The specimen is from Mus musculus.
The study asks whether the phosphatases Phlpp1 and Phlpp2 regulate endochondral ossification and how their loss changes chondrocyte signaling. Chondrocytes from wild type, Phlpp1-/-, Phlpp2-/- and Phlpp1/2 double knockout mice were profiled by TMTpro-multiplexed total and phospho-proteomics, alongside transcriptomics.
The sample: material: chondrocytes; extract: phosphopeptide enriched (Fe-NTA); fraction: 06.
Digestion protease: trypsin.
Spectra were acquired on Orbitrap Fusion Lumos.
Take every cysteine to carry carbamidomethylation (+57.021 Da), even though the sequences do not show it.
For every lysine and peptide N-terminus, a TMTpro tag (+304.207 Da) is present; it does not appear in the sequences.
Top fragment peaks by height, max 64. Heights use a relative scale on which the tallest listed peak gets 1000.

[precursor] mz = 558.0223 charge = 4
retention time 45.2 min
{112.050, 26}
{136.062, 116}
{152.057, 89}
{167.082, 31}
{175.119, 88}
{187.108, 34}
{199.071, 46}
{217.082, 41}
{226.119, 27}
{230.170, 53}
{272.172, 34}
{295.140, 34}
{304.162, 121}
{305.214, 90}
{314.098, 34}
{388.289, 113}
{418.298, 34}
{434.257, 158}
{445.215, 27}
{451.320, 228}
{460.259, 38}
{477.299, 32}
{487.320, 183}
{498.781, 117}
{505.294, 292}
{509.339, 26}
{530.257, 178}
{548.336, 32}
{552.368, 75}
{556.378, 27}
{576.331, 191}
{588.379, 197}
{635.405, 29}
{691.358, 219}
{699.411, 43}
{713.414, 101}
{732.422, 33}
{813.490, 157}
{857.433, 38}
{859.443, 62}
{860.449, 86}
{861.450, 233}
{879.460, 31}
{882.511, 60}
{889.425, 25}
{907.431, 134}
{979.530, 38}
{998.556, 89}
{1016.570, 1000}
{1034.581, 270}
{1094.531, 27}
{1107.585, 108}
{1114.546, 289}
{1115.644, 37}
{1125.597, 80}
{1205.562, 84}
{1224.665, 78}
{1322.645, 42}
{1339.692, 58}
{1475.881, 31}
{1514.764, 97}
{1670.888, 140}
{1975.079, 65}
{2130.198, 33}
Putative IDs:
1. EAADTDVENS(ph)PQHK (prob. 99%)
Formula: C78[13C]14H148N21[15N]4O36P
Monoisotopic mass: 2228.0608 Da
Mass error: -0.3 ppm
Explained intensity: 35%
Protein: PIN2/TERF1-interacting telomerase inhibitor 1 (Pinx1, Q9CZX5)
Location: 224-237
Protein's organism: Mus musculus
Precursor neutral mass: 2228.060 Da
Order taken from the database: T5-D6, V7-E8, N9-S10, P11-Q12
Matched peaks:
m/z 451.320: y1
m/z 588.379: y2
m/z 813.490: y4
m/z 1094.531: y6
m/z 1322.645: y8
m/z 434.257: b1
m/z 505.294: b2
m/z 576.331: b3
m/z 691.358: b4
m/z 907.431: b6
m/z 699.411: y3-17
m/z 882.511: y5-98
m/z 498.781: y6-98^2
m/z 1125.597: y7-98
m/z 1205.562: y7-18
m/z 1224.665: y8-98
m/z 1339.692: y9-98
m/z 889.425: b6-18
m/z 477.299: a2
m/z 548.336: a3
m/z 305.214: tag ion